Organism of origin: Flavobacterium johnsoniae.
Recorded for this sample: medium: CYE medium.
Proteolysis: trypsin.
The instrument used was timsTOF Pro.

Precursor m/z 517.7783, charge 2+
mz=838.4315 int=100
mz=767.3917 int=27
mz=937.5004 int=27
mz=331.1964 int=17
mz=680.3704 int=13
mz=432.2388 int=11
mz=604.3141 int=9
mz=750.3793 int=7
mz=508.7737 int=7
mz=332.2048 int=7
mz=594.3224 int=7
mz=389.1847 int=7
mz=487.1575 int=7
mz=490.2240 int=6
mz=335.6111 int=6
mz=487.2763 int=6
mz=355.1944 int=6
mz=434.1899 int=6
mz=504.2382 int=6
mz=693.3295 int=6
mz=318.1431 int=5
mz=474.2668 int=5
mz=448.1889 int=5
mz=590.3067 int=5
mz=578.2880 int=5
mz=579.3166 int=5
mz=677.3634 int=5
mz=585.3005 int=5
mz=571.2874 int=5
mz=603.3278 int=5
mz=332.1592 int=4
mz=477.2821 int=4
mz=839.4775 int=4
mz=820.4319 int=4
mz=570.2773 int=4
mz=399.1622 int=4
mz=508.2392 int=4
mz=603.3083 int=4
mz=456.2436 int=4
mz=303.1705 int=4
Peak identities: [(331.1964, "y3 +PSK"), (432.2388, "y4 +T"), (579.3166, "y5 +F"), (680.3704, "y6 +T"), (767.3917, "y7 +S"), (838.4315, "y8 +A"), (937.5004, "y9 +V"), (355.1944, "b4"), (456.2436, "b5 +T"), (603.3083, "b6 +F"), (750.3793, "y7-NH3"), (820.4319, "y8-H2O"), (585.3005, "b6-H2O"), (508.7737, "prec-H2O^2")]
Call: PVASTFTPSK
Assignment confidence: 0.99
Could also be: none in contention
Formula: C47H75N11O15; Theoretical neutral mass: 1033.5444 Da; Precursor mass error: -2.3 ppm; Share of listed intensity explained: 63%; Bonds covered: 7 of 9; Peptide ends: one end was not made by the enzyme